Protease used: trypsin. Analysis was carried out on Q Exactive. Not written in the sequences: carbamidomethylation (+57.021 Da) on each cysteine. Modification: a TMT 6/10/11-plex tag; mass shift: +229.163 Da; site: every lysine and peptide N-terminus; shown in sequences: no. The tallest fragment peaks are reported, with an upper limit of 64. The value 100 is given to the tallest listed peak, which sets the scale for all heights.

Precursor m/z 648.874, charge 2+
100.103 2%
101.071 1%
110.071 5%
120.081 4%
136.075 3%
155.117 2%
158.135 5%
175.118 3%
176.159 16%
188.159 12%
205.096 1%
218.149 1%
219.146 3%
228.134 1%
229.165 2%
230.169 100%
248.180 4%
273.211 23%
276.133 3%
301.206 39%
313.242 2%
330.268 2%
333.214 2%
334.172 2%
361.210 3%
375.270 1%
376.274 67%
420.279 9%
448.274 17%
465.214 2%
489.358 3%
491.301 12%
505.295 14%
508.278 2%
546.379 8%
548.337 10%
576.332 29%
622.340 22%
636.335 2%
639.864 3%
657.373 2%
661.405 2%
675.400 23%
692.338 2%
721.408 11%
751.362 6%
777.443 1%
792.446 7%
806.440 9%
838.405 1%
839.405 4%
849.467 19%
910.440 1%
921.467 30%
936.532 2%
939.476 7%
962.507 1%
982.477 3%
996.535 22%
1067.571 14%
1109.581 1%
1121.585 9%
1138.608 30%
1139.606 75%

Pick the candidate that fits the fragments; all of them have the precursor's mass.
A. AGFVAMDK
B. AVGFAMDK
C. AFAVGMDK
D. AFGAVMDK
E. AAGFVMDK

D

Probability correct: 99%
Explained peaks:
120.08,Imm-F
205.10,int FG
228.13,int GAV
230.17,intact tag
273.21,a1
276.13,int FGA
301.21,b1
361.21,y4++
376.27,y1
420.28,a2
448.27,b2
491.30,y2
505.30,b3
548.34,a4
576.33,b4
622.34,y3
639.86,p-H2O++
675.40,b5
721.41,y4
792.45,y5
806.44,b6
849.47,y6
921.47,b7
996.54,y7